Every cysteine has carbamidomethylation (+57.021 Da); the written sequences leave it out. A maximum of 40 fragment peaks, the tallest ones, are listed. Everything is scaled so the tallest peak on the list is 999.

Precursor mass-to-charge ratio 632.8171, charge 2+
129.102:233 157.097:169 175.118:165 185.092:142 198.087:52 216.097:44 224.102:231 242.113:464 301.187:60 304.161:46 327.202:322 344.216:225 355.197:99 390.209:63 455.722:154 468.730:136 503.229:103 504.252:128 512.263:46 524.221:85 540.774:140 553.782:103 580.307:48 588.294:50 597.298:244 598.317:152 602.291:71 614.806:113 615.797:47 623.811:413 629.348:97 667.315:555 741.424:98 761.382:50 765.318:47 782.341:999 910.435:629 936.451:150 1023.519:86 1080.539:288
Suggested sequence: (+26)-ASGLKDYNTNR - moderate
Fragment matches:
157.097 a2+
175.118 y1+
185.092 b2+
198.087 int. NT-H2O
216.097 int. NT
224.102 b3-H2O+
242.113 b3+
327.202 a4+
355.197 b4+
390.209 y3+
455.722 y7++
504.252 y4+
512.263 y8++
540.774 y9++
580.307 b6-H2O+
598.317 b6+
623.811 p-H2O++
667.315 y5+
761.382 b7+
765.318 y6-NH3+
782.341 y6+
910.435 y7+
1023.519 y8+
1080.539 y9+

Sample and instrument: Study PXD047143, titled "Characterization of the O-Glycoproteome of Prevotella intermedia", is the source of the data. Taxonomy: Prevotella intermedia ATCC 25611 = DSM 20706. Sample conditions: strain: ATCC 25611. Peptides were generated by digestion with trypsin. Note that the instrument was Orbitrap Fusion Lumos.